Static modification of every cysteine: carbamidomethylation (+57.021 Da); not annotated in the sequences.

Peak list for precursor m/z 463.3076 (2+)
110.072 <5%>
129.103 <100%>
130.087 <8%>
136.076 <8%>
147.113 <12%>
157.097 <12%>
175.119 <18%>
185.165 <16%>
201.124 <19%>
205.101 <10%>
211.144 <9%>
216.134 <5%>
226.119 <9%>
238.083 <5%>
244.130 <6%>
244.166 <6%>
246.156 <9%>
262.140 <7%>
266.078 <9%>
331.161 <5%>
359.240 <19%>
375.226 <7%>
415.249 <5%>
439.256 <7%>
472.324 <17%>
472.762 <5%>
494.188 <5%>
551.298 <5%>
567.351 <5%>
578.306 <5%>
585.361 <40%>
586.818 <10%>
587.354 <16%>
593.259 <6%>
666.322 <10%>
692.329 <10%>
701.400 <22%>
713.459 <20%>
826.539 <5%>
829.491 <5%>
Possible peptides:
* VLKPLIDK (99%)
Modified residues: none; Elemental formula: C44H80N10O11; Calculated mass: 924.6008 Da; Protein's organism: Moorella thermoacetica; Measured neutral mass: 924.601 Da; Termini: one end was not made by the enzyme
Annotated peaks: 129.103 y1-H2O, 585.361 y5, 713.459 y6, 185.165 a2, 147.113 y1, 211.144 b4-NH3++, 130.087 y1-NH3, 439.256 int PLID, 375.226 y3, 262.140 y2, 244.130 y2-H2O, 567.351 y5-H2O, 826.539 y7

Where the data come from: The sample derives from Moorella thermoacetica ATCC 39073. Experimental condition: strain: ATCC 39073. The protease here was trypsin. Mass spectrometer Orbitrap Fusion Lumos, fragmentation HCD.